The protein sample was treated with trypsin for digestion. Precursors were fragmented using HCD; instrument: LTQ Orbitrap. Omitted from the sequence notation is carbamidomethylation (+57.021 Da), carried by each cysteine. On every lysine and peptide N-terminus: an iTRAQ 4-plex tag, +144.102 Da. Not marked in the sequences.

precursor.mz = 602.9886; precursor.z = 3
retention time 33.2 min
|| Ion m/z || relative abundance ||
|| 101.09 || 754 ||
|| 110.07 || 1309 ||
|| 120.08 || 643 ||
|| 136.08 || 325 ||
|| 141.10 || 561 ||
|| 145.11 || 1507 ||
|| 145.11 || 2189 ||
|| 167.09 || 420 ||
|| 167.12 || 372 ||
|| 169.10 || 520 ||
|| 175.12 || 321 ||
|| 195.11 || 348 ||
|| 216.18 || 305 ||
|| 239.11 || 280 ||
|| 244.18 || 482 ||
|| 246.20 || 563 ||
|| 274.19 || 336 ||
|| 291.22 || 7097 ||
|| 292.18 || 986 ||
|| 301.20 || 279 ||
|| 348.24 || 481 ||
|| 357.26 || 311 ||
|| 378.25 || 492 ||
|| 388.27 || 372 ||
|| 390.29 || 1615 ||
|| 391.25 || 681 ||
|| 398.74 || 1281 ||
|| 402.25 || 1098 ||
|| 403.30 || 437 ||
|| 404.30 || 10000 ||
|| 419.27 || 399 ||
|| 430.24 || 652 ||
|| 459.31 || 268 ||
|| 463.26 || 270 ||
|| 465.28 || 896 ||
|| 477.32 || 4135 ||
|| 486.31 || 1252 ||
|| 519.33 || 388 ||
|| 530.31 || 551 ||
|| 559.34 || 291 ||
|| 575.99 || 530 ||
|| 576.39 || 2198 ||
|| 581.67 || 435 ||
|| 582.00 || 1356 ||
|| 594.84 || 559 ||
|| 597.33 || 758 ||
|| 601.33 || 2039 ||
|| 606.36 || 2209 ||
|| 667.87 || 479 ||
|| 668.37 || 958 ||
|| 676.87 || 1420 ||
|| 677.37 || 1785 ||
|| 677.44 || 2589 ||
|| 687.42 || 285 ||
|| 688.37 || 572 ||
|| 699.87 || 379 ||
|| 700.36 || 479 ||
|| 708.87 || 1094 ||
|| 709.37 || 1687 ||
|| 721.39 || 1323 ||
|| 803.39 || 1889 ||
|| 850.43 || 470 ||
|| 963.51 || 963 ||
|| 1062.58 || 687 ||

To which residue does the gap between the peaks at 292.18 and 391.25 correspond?
Peak-to-peak difference 99.07; matches valine (V), residue mass 99.07.

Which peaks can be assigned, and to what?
[(110.07, "imm(H)"), (120.08, "imm(F)"), (274.19, "y1-NH3"), (291.22, "y1"), (292.18, "b1"), (390.29, "y2"), (391.25, "b2"), (398.74, "y6-H2O^2"), (459.31, "y3-H2O"), (477.32, "y3"), (559.34, "b4"), (576.39, "y4"), (581.67, "precursor-CH4SO^3"), (597.33, "precursor-NH3^3"), (676.87, "y12-CH4SO^2"), (677.37, "y12-CH4SO^2+i"), (677.44, "y5"), (699.87, "y12-H2O^2"), (700.36, "y12-NH3^2"), (708.87, "y12^2"), (709.37, "y12^2+i")]

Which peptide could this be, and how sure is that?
{"FVPAEM(ox)GTHTVSVK": "high, 99%"}

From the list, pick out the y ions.
y1, y2, y3, y4, y5 and y12.